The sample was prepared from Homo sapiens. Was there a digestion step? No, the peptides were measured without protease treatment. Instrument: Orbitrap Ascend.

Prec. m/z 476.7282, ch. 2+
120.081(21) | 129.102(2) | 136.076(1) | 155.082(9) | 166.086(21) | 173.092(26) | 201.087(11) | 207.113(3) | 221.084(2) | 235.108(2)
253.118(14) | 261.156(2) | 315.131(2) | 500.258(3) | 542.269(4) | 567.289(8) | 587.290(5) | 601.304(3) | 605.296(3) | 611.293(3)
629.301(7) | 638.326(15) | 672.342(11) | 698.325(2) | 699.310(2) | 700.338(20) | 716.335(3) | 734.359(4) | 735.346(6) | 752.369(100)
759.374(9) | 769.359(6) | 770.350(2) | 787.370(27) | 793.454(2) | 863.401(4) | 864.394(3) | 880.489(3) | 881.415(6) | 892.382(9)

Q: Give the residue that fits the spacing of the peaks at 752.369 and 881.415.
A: The spacing comes out at 129.046. That corresponds to glutamate (E), residue mass 129.043.

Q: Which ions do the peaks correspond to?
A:
y1 +F	166.086
y2 +S	253.118
y5 +RSA	567.289
y6 +A	638.326
y7 +N	752.369
y8 +E	881.415
b2 +AE	201.087
b3 +N	315.131
b5 +AR	542.269
b6 +S	629.301
b7 +A	700.338
b8 +S	787.370
y2-H2O	235.108
y7-H2O	734.359
y7-NH3	735.346
y8-H2O	863.401
y8-NH3	864.394
b6-H2O	611.293
b8-H2O	769.359
b8-NH3	770.350
a2	173.092
a6	601.304
a7	672.342
a8	759.374
Imm-F	120.081

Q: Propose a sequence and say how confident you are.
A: AENARSASF
Est. probability: 0.99

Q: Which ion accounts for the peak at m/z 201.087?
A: m/z 201.087 is b2: the first 2 residues (AE), charge 1+.

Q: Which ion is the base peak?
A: The peak at m/z 752.369 is the ion y7, which here means the last 7 residues (NARSASF), charge 1+.

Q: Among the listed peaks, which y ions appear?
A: y1, y2, y5, y6, y7 and y8.

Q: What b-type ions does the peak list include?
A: b2, b3, b5, b6, b7 and b8.